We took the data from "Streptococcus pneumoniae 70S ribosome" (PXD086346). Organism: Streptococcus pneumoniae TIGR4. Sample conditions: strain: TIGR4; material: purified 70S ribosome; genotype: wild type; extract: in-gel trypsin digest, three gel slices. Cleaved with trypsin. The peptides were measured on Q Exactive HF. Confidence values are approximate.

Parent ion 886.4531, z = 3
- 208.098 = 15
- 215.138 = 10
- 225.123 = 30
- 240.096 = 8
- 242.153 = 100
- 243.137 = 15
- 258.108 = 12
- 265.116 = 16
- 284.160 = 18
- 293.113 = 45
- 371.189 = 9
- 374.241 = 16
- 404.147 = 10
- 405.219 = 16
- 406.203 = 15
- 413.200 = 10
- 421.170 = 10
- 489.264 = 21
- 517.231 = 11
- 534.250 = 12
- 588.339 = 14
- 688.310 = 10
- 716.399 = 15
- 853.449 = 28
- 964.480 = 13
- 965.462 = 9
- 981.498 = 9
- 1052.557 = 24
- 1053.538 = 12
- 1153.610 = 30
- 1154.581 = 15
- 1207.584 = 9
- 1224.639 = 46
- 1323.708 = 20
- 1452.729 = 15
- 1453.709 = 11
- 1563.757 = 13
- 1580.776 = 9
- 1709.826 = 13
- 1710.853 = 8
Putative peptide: LQYEISTLEQEVATAQHQVDNLK
Reliability: 0.99
Modified residues: none | Molecular formula: C115H185N31O41 | Explained intensity: 77% | Bonds covered: 16 of 22 | Source protein: Pneumococcal surface protein A (pspA, A0A0H2UMZ8)
Fragment annotation: 215.138 is internal-TL | 225.123 is b2-NH3 | 242.153 is b2 | 243.137 is internal-EI | 258.108 is internal-EQ | 293.113 is internal-YE | 374.241 is y3 | 405.219 is b3 | 489.264 is y4 | 517.231 is b4-NH3 | 534.250 is b4 | 588.339 is y5 | 716.399 is y6 | 853.449 is y7 | 964.480 is y8-NH3 | 981.498 is y8 | 1052.557 is y9 | 1053.538 is y19-H2O 2+ | 1153.610 is y10 | 1207.584 is y11-NH3 | 1224.639 is y11 | 1323.708 is y12 | 1452.729 is y13 | 1563.757 is y14-NH3 | 1580.776 is y14 | 1709.826 is y15